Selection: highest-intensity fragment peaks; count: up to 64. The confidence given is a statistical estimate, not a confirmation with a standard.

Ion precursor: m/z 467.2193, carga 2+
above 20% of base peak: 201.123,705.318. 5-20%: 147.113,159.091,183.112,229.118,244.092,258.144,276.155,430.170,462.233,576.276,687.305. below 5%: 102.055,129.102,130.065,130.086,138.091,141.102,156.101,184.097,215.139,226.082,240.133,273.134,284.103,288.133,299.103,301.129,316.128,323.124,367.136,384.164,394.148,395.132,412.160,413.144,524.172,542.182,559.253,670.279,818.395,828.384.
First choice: DLENWEK, confident
Modified residues: none
Calculated monoisotopic mass: 932.4240 Da
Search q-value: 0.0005
Precursor neutral mass: 932.424 Da
Order taken from the database: none
Peak assignments: [(147.11, "y1"), (276.16, "y2"), (462.23, "y3"), (576.28, "y4"), (705.32, "y5"), (818.40, "y6"), (229.12, "b2"), (129.10, "y1-H2O"), (130.09, "y1-NH3"), (258.14, "y2-H2O"), (559.25, "y4-NH3"), (687.31, "y5-H2O"), (201.12, "a2"), (226.08, "EN-H2O internal"), (244.09, "EN internal"), (273.13, "NW-CO internal"), (288.13, "WE-CO internal"), (301.13, "NW internal"), (316.13, "WE internal"), (412.16, "ENW-H2O internal"), (430.17, "ENW internal"), (102.06, "imm. E"), (159.09, "imm. W")]

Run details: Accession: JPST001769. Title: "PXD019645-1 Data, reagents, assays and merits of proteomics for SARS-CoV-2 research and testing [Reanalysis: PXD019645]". The proteins underwent trypsin digestion. Mass spectrometer used: Orbitrap Fusion Lumos.